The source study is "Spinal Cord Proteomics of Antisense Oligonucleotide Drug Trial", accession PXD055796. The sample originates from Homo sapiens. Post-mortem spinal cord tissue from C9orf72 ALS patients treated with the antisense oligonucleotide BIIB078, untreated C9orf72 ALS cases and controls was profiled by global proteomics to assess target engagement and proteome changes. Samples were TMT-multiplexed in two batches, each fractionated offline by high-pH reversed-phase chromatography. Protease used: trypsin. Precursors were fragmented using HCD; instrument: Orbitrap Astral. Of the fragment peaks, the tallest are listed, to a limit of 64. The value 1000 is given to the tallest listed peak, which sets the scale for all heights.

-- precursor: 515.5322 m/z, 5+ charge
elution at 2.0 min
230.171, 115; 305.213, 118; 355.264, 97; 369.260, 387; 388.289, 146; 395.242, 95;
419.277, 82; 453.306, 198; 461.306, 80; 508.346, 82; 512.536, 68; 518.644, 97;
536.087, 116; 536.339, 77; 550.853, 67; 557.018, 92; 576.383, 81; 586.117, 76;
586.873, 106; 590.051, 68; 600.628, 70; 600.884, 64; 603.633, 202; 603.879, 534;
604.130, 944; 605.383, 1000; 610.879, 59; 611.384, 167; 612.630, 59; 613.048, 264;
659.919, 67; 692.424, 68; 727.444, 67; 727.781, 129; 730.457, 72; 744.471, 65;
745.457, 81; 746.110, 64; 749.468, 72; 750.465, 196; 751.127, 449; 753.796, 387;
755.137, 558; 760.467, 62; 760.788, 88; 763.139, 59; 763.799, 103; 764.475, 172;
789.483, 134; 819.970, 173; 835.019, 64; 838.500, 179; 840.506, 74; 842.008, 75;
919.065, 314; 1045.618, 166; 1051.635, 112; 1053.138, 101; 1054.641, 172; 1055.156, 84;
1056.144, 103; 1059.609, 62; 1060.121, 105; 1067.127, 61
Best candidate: [TMTpro]-K[TMTpro]PAPPRPK[TMTpro]PPSGK[TMTpro]
Probability: 0.98
PTMs: a TMTpro tag on the N-terminus, a TMTpro tag on K1, a TMTpro tag on K8 and a TMTpro tag on K13
Theoretical neutral mass: 2572.6323 Da
Error: -3.0 ppm
Matched intensity: 21%
Cleavages seen: 7 of 12
From protein: Epidermal growth factor receptor substrate 15-like 1 (EPS15L1, Q9UBC2)
Observed mass: 2572.625 Da
Identified fragments:
* 508.35 = y2
* 692.42 = y4
* 789.48 = y5
* 395.24 = y5^2
* 611.38 = y6^2
* 659.92 = y7^2
* 835.02 = y10^2
* 557.02 = y10^3
* 919.07 = y12^2
* 613.05 = y12^3
* 369.26 = b1^2
* 453.31 = b3^2
* 419.28 = b6^3
* 305.21 = cleaved tag